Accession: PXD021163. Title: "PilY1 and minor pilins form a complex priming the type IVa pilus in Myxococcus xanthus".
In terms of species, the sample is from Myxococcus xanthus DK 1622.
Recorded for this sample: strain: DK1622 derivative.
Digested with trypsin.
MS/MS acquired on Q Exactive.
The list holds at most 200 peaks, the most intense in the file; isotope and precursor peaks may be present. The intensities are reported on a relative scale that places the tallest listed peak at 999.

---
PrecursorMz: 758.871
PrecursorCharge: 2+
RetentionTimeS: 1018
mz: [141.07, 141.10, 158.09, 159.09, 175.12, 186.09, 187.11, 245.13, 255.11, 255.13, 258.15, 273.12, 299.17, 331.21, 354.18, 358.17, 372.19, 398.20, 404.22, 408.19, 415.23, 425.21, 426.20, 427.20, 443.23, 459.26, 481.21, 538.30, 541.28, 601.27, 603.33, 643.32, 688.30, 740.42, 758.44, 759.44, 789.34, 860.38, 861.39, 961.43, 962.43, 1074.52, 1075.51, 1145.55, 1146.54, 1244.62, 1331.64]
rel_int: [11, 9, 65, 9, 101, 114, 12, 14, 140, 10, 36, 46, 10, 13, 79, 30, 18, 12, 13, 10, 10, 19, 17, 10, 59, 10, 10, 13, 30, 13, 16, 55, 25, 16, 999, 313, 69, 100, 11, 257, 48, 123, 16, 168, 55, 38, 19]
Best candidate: NASVAITATSSSHDR - 0.99
Monoisotopic mass: 1515.7277 Da | Explained intensity: 50% | From protein: Peptidase, S9A (Prolyl oligopeptidase) subfamily (MXAN_6811, Q1CXE5) | Location: 382-396 | Observed mass: 1515.727 Da
Assigned peaks: 175.12 y(1) +R, 601.27 y(5), 688.30 y(6) +S, 789.34 y(7) +T, 860.38 y(8) +A, 961.43 y(9) +T, 1074.52 y(10) +I, 1145.55 y(11) +A, 1244.62 y(12) +V, 1331.64 y(13) +S, 186.09 b(2) +NA, 273.12 b(3) +S, 372.19 b(4) +V, 443.23 b(5) +A, 255.11 b(3)-H2O, 354.18 b(4)-H2O, 425.21 b(5)-H2O, 426.20 b(5)-NH3, 538.30 b(6)-H2O, 158.09 a(2), 245.13 a(3), 415.23 a(5), 187.11 internal-SV, 258.15 internal-ASV, 861.39 y(8) M+1, 962.43 y(9) M+1, 1075.51 y(10) M+1